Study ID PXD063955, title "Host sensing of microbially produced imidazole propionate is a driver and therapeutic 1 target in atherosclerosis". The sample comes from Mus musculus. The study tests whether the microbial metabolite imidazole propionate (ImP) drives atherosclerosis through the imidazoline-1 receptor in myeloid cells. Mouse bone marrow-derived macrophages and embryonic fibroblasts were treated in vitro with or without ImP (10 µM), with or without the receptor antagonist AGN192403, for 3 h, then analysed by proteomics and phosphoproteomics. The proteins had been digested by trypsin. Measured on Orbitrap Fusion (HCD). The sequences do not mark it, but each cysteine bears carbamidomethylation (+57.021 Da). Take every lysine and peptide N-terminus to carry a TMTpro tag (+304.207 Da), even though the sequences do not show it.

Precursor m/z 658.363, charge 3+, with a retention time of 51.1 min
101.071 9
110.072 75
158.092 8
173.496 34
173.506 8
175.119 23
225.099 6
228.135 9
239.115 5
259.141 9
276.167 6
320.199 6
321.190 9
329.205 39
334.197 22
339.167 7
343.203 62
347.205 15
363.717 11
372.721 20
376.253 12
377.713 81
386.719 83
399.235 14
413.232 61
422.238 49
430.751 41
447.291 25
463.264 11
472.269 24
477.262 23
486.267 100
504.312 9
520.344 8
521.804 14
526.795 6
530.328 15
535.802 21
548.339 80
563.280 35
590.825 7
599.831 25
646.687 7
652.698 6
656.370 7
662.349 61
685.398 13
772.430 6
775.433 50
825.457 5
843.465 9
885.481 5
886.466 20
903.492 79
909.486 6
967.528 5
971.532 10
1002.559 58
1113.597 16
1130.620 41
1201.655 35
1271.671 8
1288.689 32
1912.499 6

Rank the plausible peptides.
AATHSAQVQLVSEATR
Confidence in the match: 0.99

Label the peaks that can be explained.
101.071 imm Q, 110.072 imm H, 158.092 y1-17, 175.119 y1, 225.099 HS internal, 228.135 QV internal, 239.115 TH internal, 259.141 y2-17, 276.167 y2, 334.197 b4-18^2, 343.203 b4^2, 347.205 y3, 376.253 b1, 377.713 b5-18^2, 386.719 b5^2, 413.232 b6-18^2, 422.238 b6^2, 447.291 b2, 477.262 b7-18^2, 486.267 b7^2, 520.344 a3, 526.795 b8-18^2, 530.328 b3-18, 535.802 b8^2, 548.339 b3, 563.280 y5, 590.825 b9-18^2, 599.831 b9^2, 656.370 b10^2, 662.349 y6, 685.398 b4, 772.430 b5, 775.433 y7, 825.457 b6-18, 843.465 b6, 885.481 y8-18, 886.466 y8-17, 903.492 y8, 971.532 b7, 1002.559 y9, 1113.597 y10-17, 1130.620 y10, 1201.655 y11, 1271.671 y12-17, 1288.689 y12

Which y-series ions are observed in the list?
y1, y2, y3, y5, y6, y7, y8, y9, y10, y11 and y12.